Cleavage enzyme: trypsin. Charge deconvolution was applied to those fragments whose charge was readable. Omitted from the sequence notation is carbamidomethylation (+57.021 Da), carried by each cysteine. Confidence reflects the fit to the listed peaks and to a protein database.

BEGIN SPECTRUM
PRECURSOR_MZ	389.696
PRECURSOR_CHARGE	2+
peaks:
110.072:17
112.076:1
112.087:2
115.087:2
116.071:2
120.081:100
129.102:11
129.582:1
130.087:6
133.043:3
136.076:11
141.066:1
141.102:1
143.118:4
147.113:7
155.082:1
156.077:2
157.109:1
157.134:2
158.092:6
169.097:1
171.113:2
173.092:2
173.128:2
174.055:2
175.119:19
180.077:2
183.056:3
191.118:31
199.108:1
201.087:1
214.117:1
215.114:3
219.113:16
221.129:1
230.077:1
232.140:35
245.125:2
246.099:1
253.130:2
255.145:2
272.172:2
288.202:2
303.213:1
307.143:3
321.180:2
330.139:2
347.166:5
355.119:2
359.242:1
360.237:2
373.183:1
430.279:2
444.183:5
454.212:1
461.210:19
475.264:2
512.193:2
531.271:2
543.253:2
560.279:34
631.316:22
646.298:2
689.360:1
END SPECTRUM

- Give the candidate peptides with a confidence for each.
  1. FAVNDGR (prob. 0.99)

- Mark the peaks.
  immonium R-NH3 = 112.087, immonium F = 120.081, AV-CO internal = 143.118, y(1)-H2O = 157.109, y(1)-NH3 = 158.092, AV internal = 171.113, y(1) = 175.119, a(2) = 191.118, VN internal = 214.117, y(2)-NH3 = 215.114, b(2) = 219.113, ND internal = 230.077, y(2) = 232.140, y(3)-NH3 = 330.139, y(3) = 347.166, y(4)-NH3 = 444.183, y(4) = 461.210, y(5)-NH3 = 543.253, y(5) = 560.279, y(6) = 631.316